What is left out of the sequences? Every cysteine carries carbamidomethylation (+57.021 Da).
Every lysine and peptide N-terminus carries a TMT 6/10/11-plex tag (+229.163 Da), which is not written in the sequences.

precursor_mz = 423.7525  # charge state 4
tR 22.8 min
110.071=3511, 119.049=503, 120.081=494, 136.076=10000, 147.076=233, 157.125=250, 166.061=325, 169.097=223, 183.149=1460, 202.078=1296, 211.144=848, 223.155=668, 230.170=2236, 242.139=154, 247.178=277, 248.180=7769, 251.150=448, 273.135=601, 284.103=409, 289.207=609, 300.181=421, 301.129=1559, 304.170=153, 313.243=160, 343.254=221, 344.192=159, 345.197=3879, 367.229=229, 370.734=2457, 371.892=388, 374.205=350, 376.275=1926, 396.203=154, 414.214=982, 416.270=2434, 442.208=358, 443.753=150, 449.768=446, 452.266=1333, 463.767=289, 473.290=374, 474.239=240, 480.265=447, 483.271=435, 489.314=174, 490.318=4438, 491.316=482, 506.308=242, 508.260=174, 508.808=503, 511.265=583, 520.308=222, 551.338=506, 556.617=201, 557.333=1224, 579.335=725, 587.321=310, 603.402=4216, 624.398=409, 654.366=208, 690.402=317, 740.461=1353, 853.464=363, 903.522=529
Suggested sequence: VSYPIYHINK - 0.99
Mods: only the fixed ones
Molecular formula: C75[13C]8H128N16[15N]2O19
Theoretical neutral mass: 1690.9812 Da
Mass error: -0.2 ppm
Share of listed intensity explained: 66%
Bonds covered: 8 of 9
Precursor neutral mass: 1690.981 Da
Order taken from the database: V1-S2
Labelled peaks: 110.071 is Imm-H, 136.076 is Imm-Y, 183.149 is int PI-CO, 211.144 is int PI, 223.155 is int HI-CO, 230.170 is cleaved tag, 251.150 is int HI, 273.135 is int YH-CO, 301.129 is int YH, 370.734 is y4++, 371.892 is y7+++, 374.205 is int YPI, 376.275 is y1, 414.214 is int IYH, 416.270 is b2, 443.753 is y5-NH3++, 452.266 is y5++, 473.290 is y2-NH3, 490.318 is y2, 508.808 is y6++, 511.265 is int PIYH, 551.338 is a3, 557.333 is y7++, 579.335 is b3, 603.402 is y3, 740.461 is y4, 903.522 is y5

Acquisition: The specimen is from Chryseobacterium sp. P567. Conditions of this sample: strain: WX1; material: cells; time: 24 h; medium: doxycycline degradation medium. The digest was prepared with trypsin. Instrument and fragmentation method: Orbitrap Exploris 480, HCD.